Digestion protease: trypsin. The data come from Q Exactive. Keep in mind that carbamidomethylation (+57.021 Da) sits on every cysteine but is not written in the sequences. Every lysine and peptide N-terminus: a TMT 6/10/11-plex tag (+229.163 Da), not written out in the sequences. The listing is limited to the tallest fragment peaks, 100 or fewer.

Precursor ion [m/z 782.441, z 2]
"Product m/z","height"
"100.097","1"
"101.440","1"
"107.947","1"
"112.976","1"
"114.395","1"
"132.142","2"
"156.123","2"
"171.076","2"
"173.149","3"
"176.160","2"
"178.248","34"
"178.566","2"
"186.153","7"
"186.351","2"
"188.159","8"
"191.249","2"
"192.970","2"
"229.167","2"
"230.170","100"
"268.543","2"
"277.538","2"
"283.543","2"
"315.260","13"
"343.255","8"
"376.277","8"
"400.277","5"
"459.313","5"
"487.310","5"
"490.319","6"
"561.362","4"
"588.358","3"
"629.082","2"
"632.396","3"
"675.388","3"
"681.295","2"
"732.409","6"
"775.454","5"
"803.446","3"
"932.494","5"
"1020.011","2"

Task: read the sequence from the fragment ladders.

Precursor m/z 782.441 at 2+ works out to 1562.867 Da neutral mass.

Start at 19.018 (water plus a proton) and follow the y series from the C-terminus:
y1 376.277: +357.259 = K(+229.16)
y2 490.319: +114.042 = N
y3 561.362: +71.043 = A
y4 632.396: +71.034 = A
Going from the last y ion to the whole peptide (MH+): 931.48 = residues not identified by this step

b series from the N-terminal end, starting value H+ (1.007):
b1 343.255: +342.248 = L/I with the terminal +229.16
b2 400.277: +57.022 = G
b3 487.310: +87.033 = S
b4 588.358: +101.048 = T
b5 675.388: +87.030 = S
b6 732.409: +57.021 = G
b7 803.446: +71.037 = A
b8 932.494: +129.048 = E

Peptide matched to the spectrum: IGSTSGAEAANK, computed mass 1562.867 Da. The mass differences alone cannot distinguish L from I.

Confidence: 99%
Ion assignments:
* 230.170 = cleaved tag
* 315.260 = a1
* 343.255 = b1
* 376.277 = y1
* 400.277 = b2
* 459.313 = a3
* 487.310 = b3
* 490.319 = y2
* 561.362 = y3
* 588.358 = b4
* 632.396 = y4
* 675.388 = b5
* 732.409 = b6
* 775.454 = a7
* 803.446 = b7
* 932.494 = b8